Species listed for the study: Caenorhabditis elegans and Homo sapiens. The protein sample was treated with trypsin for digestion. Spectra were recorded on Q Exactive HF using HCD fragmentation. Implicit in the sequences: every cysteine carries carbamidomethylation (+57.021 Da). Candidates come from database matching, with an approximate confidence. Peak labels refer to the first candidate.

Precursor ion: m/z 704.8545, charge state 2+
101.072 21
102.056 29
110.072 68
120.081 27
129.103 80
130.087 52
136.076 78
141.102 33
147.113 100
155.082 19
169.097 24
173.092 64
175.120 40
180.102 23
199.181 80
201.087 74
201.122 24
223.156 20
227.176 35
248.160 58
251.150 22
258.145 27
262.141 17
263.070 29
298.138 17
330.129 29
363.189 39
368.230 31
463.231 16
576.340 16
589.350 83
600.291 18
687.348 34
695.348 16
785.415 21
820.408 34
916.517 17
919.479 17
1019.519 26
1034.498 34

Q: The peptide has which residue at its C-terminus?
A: Lysine (K).

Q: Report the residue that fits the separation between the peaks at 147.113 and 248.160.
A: Taking the difference yields 101.047, in agreement with threonine (T), residue mass 101.048.

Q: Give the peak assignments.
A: 147.11 = y1, 248.16 = y2, 363.19 = y3, 589.35 = y5, 916.52 = y8, 201.09 = b2, 330.13 = b3, 129.10 = y1-H2O, 130.09 = y1-NH3, 173.09 = a2, 101.07 = imm(Q), 102.06 = imm(E), 136.08 = imm(Y)

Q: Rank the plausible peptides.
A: AEEYAQQLIDTK
Certainty: 99%
Alternatives: -

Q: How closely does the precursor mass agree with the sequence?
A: Theory gives m/z 704.8514; the error is then +4.4 ppm.

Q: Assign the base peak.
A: The m/z 147.113 peak is y1, meaning the last residue (K), charge 1+.

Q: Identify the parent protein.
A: Alanine--tRNA ligase, cytoplasmic (aars-2, O01541, Caenorhabditis elegans), residues 653 to 664.